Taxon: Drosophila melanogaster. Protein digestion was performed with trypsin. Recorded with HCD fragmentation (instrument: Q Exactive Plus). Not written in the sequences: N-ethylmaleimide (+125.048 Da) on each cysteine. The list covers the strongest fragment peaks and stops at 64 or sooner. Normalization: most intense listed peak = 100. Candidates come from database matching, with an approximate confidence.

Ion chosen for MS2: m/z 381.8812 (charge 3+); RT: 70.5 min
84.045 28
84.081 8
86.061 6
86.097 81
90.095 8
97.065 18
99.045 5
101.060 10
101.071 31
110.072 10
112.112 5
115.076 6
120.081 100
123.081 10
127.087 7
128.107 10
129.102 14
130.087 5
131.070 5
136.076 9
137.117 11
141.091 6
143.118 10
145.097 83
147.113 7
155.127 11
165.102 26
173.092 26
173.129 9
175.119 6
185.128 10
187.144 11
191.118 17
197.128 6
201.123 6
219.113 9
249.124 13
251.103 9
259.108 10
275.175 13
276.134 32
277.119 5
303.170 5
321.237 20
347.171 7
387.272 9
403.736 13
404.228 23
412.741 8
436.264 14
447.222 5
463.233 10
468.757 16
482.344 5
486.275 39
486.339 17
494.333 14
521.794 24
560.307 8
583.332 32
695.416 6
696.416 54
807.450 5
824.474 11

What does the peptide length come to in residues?
The peptide has 9 residues.

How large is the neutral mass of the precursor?
Using (m/z − 1.00728) × 3, the mass is 1142.622 Da.

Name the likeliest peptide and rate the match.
{"TAFQLFDR[Label:13C(6)15N(4)]K[Label:13C(6)15N(2)]": "very strong, 99%"}

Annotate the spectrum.
84.045 [imm(Q-NH3)]; 86.097 [imm(L/I)]; 101.071 [imm(Q)]; 120.081 [imm(F)]; 137.117 [y1-H2O]; 145.097 [a2]; 155.127 [y1]; 173.092 [b2]; 191.118 [internal AF-CO]; 219.113 [internal AF]; 276.134 [internal FQ]; 321.237 [y2]; 347.171 [internal AFQ]; 403.736 [y6-H2O 2+]; 404.228 [y6-NH3 2+]; 412.741 [y6 2+]; 436.264 [y3]; 486.275 [y7 2+]; 521.794 [y8 2+]; 583.332 [y4]; 696.416 [y5]; 807.450 [y6-NH3]; 824.474 [y6]

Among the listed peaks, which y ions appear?
y1, y2, y3, y4, y5, y6, y7 and y8.

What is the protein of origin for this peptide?
Electrogenic aspartate/glutamate antiporter Aralar, mitochondrial (Aralar, Q9VA73), residues 112 to 120; it is shared, with other genes numbering 1.

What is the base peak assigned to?
The ion at m/z 120.081 is imm(F), corresponding to the immonium ion of phenylalanine.